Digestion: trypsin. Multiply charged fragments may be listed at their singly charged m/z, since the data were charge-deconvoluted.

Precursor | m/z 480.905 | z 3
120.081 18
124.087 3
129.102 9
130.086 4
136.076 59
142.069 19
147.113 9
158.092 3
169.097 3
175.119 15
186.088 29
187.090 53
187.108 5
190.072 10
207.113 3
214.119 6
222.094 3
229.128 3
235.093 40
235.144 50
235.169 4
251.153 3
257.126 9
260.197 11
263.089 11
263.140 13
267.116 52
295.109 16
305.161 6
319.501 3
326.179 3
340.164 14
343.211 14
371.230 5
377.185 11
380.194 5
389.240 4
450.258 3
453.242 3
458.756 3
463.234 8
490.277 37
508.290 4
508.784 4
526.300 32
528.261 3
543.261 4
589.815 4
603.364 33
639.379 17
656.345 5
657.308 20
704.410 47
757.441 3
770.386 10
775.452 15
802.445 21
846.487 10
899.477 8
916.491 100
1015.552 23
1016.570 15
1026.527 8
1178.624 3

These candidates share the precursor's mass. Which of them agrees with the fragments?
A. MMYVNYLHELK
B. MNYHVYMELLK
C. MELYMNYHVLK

The peptide is MMYVNYLHELK (A).

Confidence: firm, 99%
Annotation: {"y1": 147.113, "y2": 260.197, "y3": 389.240, "y4": 526.300, "y5": 639.379, "y6": 802.445, "y7": 916.491, "y8": 1015.552, "y9": 1178.624, "y9++": 589.815, "b2": 263.089, "y1-H2O": 129.102, "y1-NH3": 130.086, "y3-H2O": 371.230, "y4-H2O": 508.290, "a2": 235.093, "int(YVN)": 377.185, "int(LHE)": 380.194, "int(NYLH)": 528.261, "int(YLHE)": 543.261, "Y immonium": 136.076}